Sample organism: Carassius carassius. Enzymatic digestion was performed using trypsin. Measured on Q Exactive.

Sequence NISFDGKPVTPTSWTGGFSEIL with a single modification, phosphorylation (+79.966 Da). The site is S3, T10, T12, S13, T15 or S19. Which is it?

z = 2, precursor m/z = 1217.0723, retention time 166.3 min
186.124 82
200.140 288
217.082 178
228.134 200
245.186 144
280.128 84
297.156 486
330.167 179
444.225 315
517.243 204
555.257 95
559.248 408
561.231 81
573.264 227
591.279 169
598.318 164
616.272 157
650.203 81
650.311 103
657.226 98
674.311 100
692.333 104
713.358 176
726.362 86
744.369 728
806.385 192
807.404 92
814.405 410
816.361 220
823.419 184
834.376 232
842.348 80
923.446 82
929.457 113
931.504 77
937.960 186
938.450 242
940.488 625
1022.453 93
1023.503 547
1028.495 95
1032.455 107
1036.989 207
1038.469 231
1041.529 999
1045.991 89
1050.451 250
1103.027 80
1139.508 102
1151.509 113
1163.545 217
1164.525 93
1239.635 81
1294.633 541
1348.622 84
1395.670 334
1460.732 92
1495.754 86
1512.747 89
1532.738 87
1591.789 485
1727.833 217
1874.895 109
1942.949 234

Answer: S3 (NIS(+79.97)FDGKPVTPTSWTGGFSEIL). Modification at S3 explains b9 at 1038.469, y13 at 1395.670 and y15 at 1591.789; modification at T10 does not. The ion evidence from y12 at 1294.633, y13 at 1395.670 and y15 at 1591.789 matches a modified S3 and not a modification on T12. It is S3, and not S13, that fits y12 at 1294.633, y13 at 1395.670 and y15 at 1591.789.

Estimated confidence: firm
Peak annotations:
m/z 245.19: y2
m/z 823.42: y8
m/z 1294.63: y12
m/z 1395.67: y13
m/z 1591.79: y15
m/z 228.13: b2
m/z 657.23: b5
m/z 842.35: b7
m/z 1038.47: b9
m/z 1139.51: b10
m/z 1151.51: b21^2
m/z 297.16: b3-H3PO4
m/z 444.23: b4-H3PO4
m/z 559.25: b5-H3PO4
m/z 616.27: b6-H3PO4
m/z 744.37: b7-H3PO4
m/z 940.49: b9-H3PO4
m/z 1041.53: b10-H3PO4
m/z 1239.64: b12-H3PO4
m/z 1512.75: b14-H3PO4
m/z 807.40: b15-H3PO4^2
m/z 1727.83: b17-H3PO4
m/z 1874.90: b18-H3PO4
m/z 937.96: b18-H3PO4^2
m/z 1045.99: b20-H3PO4^2
m/z 200.14: a2
m/z 186.12: internal GK
m/z 217.08: internal SE
m/z 330.17: internal SEI
m/z 573.26: internal PTSWT